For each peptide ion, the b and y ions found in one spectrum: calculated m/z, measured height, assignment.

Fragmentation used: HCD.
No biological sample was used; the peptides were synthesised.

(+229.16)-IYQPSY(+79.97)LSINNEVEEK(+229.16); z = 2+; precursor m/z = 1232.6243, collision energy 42
343.254 100 <b1>
376.276 43 <y1>
505.318 27 <y2>
506.318 68 <b2>
634.361 68 <y3>
733.429 11 <y4>
818.461 7 <b5>
862.472 5 <y5>
976.515 5 <y6>
1061.491 3 <b6>
1090.558 5 <y7>
1174.575 2 <b7>
1290.674 3 <y9>

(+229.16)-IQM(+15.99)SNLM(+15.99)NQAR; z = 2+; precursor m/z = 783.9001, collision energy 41
175.119 63 <y1>
246.156 13 <y2>
343.254 100 <b1>
374.215 12 <y3>
471.313 70 <b2>
488.258 27 <y4>
618.348 6 <b3>
635.293 2 <y5>
705.380 5 <b4>
819.423 19 <b5>
862.420 12 <y7>
932.507 8 <b6>
949.452 3 <y8>
1079.543 19 <b7>

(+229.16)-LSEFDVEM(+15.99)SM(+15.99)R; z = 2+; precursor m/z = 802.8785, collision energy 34
175.119 32 <y1>
322.154 4 <y2>
343.254 61 <b1>
409.186 4 <y3>
430.286 21 <b2>
556.222 4 <y4>
559.329 32 <b3>
706.397 14 <b4>
784.333 7 <y6>
821.424 100 <b5>
920.493 25 <b6>
1049.535 32 <b7>

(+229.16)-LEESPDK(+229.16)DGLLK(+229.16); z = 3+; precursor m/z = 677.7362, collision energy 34
343.254 23 <b1>
376.276 28 <y1>
472.297 19 <b2>
489.360 13 <y2>
566.379 100 <y6++>
601.339 21 <b3>
602.444 4 <y3>
623.892 2 <y7++>
629.358 8 <b7++>
659.465 49 <y4>
672.419 26 <y8++>
686.872 72 <b8++>
688.371 13 <b4>
715.382 6 <b9++>
715.935 19 <y9++>
771.924 11 <b10++>
774.492 7 <y5>
780.456 9 <y10++>
828.466 8 <b11++>
844.977 15 <y11++>
900.451 24 <b6>

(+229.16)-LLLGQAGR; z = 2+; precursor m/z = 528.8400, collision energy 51
175.119 70 <y1>
232.140 13 <y2>
303.178 12 <y3>
343.254 100 <b1>
431.236 4 <y4>
456.338 95 <b2>
488.258 14 <y5>
569.422 32 <b3>
601.342 13 <y6>
626.444 28 <b4>
714.426 11 <y7>
754.502 7 <b5>

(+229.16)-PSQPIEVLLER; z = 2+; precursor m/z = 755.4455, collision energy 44
175.119 100 <y1>
304.162 8 <y2>
327.223 2 <b1>
414.255 33 <b2>
417.246 10 <y3>
530.330 12 <y4>
542.314 76 <b3>
629.398 27 <y5>
639.366 3 <b4>
752.450 16 <b5>
758.441 6 <y6>
871.525 5 <y7>
881.493 50 <b6>
968.578 29 <y8>
980.561 20 <b7>
1093.646 5 <b8>
1096.636 3 <y9>
1183.668 3 <y10>
1335.772 6 <b10>

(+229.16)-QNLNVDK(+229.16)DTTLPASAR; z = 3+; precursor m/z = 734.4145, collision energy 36
175.119 60 <y1>
333.188 5 <y3>
358.229 25 <b1>
472.272 17 <b2>
501.278 29 <y5>
585.356 5 <b3>
635.880 7 <b7++>
644.875 100 <y10++>
693.393 49 <b8++>
699.399 19 <b4>
702.388 59 <y11++>
715.410 8 <y7>
743.917 17 <b9++>
794.441 33 <b10++>
798.467 7 <b5>
808.944 19 <y13++>
816.457 47 <y8>
850.983 40 <b11++>
865.486 19 <y14++>
913.494 52 <b6>
922.507 35 <y15++>
931.484 7 <y9>
935.028 8 <b13++>
978.544 19 <b14++>
1014.062 37 <b15++>

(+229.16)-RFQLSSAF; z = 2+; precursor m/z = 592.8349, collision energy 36
166.086 100 <y1>
237.123 32 <y2>
386.271 13 <b1>
387.745 17 <b4++>
431.261 54 <b5++>
474.777 66 <b6++>
510.295 53 <b7++>
533.340 15 <b2>
661.398 13 <b3>
774.482 16 <b4>
861.514 17 <b5>
948.546 32 <b6>
1019.584 16 <b7>

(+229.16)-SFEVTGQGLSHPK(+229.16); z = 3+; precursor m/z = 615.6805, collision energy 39
237.168 2 <y2++>
305.697 6 <y3++>
317.202 5 <b1>
349.213 2 <y4++>
376.276 22 <y1>
434.266 2 <y6++>
464.271 2 <b2>
473.328 100 <y2>
593.313 18 <b3>
610.387 4 <y3>
692.382 18 <b4>
697.419 6 <y4>
793.429 9 <b5>
850.451 6 <b6>
978.509 6 <b7>
1035.531 12 <b8>
1148.615 4 <b9>
1235.647 4 <b10>

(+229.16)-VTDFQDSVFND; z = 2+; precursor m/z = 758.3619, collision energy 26
248.088 23 <y2>
329.239 3 <b1>
395.156 26 <y3>
430.286 3 <b2>
494.225 4 <y4>
545.313 12 <b3>
692.382 12 <b4>
820.440 17 <b5>
935.467 23 <b6>
1022.499 44 <b7>
1121.568 100 <b8>
1268.636 40 <b9>

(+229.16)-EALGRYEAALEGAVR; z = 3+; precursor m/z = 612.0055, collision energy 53
175.119 100 <y1>
274.187 8 <y2>
345.224 4 <y3>
359.213 68 <b1>
378.732 12 <b5++>
402.246 54 <y4>
430.250 72 <b2>
460.264 2 <b6++>
524.785 17 <b7++>
531.289 8 <y5>
543.334 28 <b3>
560.303 11 <b8++>
595.822 12 <b9++>
600.355 14 <b4>
644.373 5 <y6>
652.364 3 <b10++>
702.883 2 <y13++>
715.410 5 <y7>
716.885 1 <b11++>
745.396 2 <b12++>
786.447 6 <y8>
915.489 3 <y9>
1048.562 1 <b7>
1078.553 2 <y10>
1119.600 2 <b8>

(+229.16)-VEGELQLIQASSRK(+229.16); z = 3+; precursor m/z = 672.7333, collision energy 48
310.208 4 <y3++>
329.239 33 <b1>
353.724 2 <y4++>
376.276 43 <y1>
389.243 1 <y5++>
453.272 2 <y6++>
458.281 27 <b2>
509.814 2 <y7++>
515.303 18 <b3>
532.377 2 <y2>
619.409 1 <y3>
644.345 100 <b4>
686.927 1 <y10++>
706.441 4 <y4>
757.429 34 <b5>
777.478 6 <y5>
885.488 30 <b6>
905.537 7 <y6>
998.572 5 <b7>
1018.621 6 <y7>
1111.656 2 <b8>
1131.705 4 <y8>
1259.763 3 <y9>
1372.847 1 <y10>